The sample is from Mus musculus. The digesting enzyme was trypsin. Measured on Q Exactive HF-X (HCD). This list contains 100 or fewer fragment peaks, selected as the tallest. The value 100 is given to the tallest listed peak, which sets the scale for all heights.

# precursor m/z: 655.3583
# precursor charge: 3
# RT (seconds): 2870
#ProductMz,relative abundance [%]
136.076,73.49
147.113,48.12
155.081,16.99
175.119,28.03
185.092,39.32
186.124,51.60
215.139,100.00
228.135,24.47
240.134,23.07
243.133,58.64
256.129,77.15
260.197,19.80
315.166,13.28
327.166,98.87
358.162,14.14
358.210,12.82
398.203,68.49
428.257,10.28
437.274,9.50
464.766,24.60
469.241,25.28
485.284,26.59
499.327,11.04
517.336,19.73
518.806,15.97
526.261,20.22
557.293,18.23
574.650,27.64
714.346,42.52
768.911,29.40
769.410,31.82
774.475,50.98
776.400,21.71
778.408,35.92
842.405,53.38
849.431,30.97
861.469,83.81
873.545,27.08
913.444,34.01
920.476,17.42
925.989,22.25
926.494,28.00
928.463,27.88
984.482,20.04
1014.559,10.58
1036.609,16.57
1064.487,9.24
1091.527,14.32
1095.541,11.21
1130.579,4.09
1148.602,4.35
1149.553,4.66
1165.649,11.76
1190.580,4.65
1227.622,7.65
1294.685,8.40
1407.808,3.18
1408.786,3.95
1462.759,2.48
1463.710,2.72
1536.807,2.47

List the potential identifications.
1. LEGKELEEYVEKEKLK	high

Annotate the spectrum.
{"Y immonium": 136.08, "y(1)": 147.11, "int(GK)": 186.12, "a(2)": 215.14, "b(2)": 243.13, "y(2)": 260.20, "int(EGK)": 315.17, "b(4)": 428.26, "y(7)++": 437.27, "y(4)-H2O": 499.33, "y(4)": 517.34, "y(8)++": 518.81, "b(5)": 557.29, "y(14)+++": 574.65, "y(12)++": 768.91, "y(12)++ isotope": 769.41, "y(6)": 774.48, "y(14)++": 861.47, "y(7)": 873.55, "y(15)++": 925.99, "y(15)++ isotope": 926.49, "b(8)": 928.46, "y(8)": 1036.61, "b(9)": 1091.53, "y(9)": 1165.65, "y(10)": 1294.69, "y(12)": 1536.81}